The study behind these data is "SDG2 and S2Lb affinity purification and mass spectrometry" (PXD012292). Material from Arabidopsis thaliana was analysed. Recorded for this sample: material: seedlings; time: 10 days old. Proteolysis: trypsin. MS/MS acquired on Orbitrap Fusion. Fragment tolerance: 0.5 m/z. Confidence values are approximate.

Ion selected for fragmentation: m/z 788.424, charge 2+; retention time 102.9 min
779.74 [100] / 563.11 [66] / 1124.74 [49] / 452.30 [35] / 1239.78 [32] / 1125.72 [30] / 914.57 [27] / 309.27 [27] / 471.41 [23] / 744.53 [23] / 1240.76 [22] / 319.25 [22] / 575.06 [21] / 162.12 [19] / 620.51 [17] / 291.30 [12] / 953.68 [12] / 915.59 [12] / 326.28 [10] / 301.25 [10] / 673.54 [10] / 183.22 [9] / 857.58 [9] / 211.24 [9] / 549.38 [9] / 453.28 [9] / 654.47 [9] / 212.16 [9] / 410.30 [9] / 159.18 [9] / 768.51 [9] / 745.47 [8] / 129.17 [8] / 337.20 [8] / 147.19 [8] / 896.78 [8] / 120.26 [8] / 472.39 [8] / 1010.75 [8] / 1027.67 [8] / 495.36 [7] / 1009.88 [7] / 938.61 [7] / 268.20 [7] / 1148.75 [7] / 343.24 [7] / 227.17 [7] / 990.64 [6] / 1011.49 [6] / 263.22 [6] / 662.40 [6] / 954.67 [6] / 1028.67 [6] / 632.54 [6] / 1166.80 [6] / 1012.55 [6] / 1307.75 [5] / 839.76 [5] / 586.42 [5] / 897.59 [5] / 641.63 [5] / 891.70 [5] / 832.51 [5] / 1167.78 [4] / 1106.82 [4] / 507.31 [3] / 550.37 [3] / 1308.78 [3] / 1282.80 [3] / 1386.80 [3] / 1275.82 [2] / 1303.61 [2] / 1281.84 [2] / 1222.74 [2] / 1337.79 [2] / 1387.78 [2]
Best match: [+42.0106]-FFDPLGLASDPVKK
Confidence: probable
PTMs: acetylation on the N-terminus
Calculated mass: 1574.8344 Da
Intensity explained: 71%
Cleavages seen: 11 of 13
Source protein: Chlorophyll a-b binding protein CP29.2, chloroplastic (LHCB4.2, Q9XF88)
Protein positions: 219-232
Species: Arabidopsis thaliana
Neutral mass: 1574.833 Da
Fragment ions: [(120.26, "imm(F)"), (129.17, "y1-H2O"), (147.19, "y1"), (162.12, "a1"), (309.27, "a2"), (319.25, "b2-H2O"), (337.20, "b2"), (452.30, "b3"), (453.28, "b3 isotope"), (471.41, "y4"), (472.39, "y4 isotope"), (549.38, "b4"), (550.37, "b4 isotope"), (563.11, "y11++"), (586.42, "y5"), (620.51, "y12++"), (662.40, "b5"), (673.54, "y6"), (744.53, "y7"), (745.47, "y7 isotope"), (779.74, "precursor-H2O++"), (832.51, "b7"), (857.58, "y8"), (914.57, "y9"), (915.59, "y9 isotope"), (990.64, "b9"), (1010.75, "y10-NH3"), (1027.67, "y10"), (1028.67, "y10 isotope"), (1106.82, "y11-H2O"), (1124.74, "y11"), (1125.72, "y11 isotope"), (1222.74, "y12-NH3"), (1239.78, "y12"), (1240.76, "y12 isotope"), (1386.80, "y13"), (1387.78, "y13 isotope")]